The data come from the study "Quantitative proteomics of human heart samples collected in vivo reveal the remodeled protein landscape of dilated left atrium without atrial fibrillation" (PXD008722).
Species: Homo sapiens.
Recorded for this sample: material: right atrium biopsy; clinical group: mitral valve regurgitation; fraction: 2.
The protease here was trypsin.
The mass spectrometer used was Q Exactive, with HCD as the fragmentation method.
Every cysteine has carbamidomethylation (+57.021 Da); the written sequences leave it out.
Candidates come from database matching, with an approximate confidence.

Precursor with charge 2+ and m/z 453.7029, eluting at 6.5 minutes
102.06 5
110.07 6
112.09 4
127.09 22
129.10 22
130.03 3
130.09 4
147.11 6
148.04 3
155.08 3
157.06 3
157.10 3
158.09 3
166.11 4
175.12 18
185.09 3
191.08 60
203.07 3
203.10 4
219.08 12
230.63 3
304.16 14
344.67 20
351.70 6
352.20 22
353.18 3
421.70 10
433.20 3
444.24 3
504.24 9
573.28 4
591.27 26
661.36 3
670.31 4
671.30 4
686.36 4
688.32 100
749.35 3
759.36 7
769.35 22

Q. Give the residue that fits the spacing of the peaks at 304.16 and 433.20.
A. The residue matching the gap of 129.04 is glutamate (E), residue mass 129.04.

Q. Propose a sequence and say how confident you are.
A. M(ox)APSAEER
Estimated probability: 99%
Next best: n/a

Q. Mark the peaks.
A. imm(E) (102.06); imm(R-NH3) (112.09); b2-CH4SO (155.08); int(PS-CO) (157.10); y1-NH3 (158.09); y1 (175.12); int(PS) (185.09); a2 (191.08); b2 (219.08); y2 (304.16); y6 2+ (344.67); precursor-CH4SO 2+ (421.70); y3 (433.20); y4 (504.24); y5 (591.27); y6-H2O (670.31); y6-NH3 (671.30); y6 (688.32); y7 (759.36)